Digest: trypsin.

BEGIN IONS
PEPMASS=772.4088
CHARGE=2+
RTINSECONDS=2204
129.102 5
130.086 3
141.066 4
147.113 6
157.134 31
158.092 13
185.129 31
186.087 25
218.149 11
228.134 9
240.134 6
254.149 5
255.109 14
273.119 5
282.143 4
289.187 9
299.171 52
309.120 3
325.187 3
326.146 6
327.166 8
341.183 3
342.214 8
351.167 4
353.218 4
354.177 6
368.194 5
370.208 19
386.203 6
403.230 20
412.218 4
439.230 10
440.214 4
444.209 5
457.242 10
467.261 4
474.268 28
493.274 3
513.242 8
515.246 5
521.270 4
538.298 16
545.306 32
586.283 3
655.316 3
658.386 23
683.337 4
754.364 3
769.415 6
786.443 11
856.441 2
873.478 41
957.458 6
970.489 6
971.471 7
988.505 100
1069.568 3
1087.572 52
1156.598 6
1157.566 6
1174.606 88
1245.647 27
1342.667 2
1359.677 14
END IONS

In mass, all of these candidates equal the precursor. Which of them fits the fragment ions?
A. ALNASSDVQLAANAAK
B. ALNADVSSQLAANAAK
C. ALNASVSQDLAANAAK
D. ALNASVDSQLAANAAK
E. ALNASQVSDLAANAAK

It is D, ALNASVDSQLAANAAK. Matched b and y ion counts: 16 for A, 15 for B, 16 for C, 18 for D and 15 for E.

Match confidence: almost certain
Peak annotations: 147.113 -> y1, 218.149 -> y2, 289.187 -> y3, 403.230 -> y4, 474.268 -> y5, 545.306 -> y6, 658.386 -> y7, 786.443 -> y8, 873.478 -> y9, 988.505 -> y10, 1087.572 -> y11, 1174.606 -> y12, 1245.647 -> y13, 1359.677 -> y14, 185.129 -> b2, 299.171 -> b3, 370.208 -> b4, 457.242 -> b5, 129.102 -> y1-H2O, 130.086 -> y1-NH3, 386.203 -> y4-NH3, 769.415 -> y8-NH3, 970.489 -> y10-H2O, 971.471 -> y10-NH3, 1069.568 -> y11-H2O, 1156.598 -> y12-H2O, 1342.667 -> y14-NH3, 282.143 -> b3-NH3, 439.230 -> b5-H2O, 440.214 -> b5-NH3, 538.298 -> b6-H2O, 157.134 -> a2, 342.214 -> a4, 158.092 -> internal NA-CO, 186.087 -> internal NA, 228.134 -> internal LN, 255.109 -> internal NAS-H2O, 273.119 -> internal NAS, 444.209 -> internal DSQL